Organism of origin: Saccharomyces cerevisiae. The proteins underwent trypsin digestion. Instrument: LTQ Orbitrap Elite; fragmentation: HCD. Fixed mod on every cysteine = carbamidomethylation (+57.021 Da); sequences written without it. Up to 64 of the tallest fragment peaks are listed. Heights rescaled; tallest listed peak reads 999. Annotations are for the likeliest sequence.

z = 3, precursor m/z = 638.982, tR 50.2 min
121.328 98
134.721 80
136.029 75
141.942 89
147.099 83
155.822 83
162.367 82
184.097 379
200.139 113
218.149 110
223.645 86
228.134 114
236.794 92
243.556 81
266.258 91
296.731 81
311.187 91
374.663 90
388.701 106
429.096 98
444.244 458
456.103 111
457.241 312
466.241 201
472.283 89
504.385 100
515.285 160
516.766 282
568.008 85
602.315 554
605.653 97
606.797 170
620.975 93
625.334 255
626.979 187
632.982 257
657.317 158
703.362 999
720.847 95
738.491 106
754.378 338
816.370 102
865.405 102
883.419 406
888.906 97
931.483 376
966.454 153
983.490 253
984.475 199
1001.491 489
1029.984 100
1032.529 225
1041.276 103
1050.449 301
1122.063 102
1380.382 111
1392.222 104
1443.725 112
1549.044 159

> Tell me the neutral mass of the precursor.
1913.924 Da, which is the difference m/z − 1.00728 multiplied by 3.

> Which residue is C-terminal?
Lysine, written K.

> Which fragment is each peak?
200.139 [y2-H2O] | 218.149 [y2] | 444.244 [y4] | 457.241 [b4] | 466.241 [y8++] | 515.285 [y5] | 516.766 [y9++] | 602.315 [y6] | 606.797 [b10++] | 625.334 [b6] | 632.982 [parent-H2O+++] | 657.317 [b11++] | 703.362 [y7] | 720.847 [y13-H2O++] | 754.378 [b7] | 865.405 [b8-H2O] | 883.419 [b8] | 931.483 [y8] | 966.454 [b9-H2O] | 984.475 [b9] | 1032.529 [y9]

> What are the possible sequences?
KQEAPAEETK[Succinyl]TSAPEAK
Match confidence: confident

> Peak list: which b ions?
b4, b6, b7, b8, b9, b10 and b11.

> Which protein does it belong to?
Dihydrolipoyllysine-residue acetyltransferase component of pyruvate dehydrogenase complex, mitochondrial (LAT1, P12695), residues 147 to 163.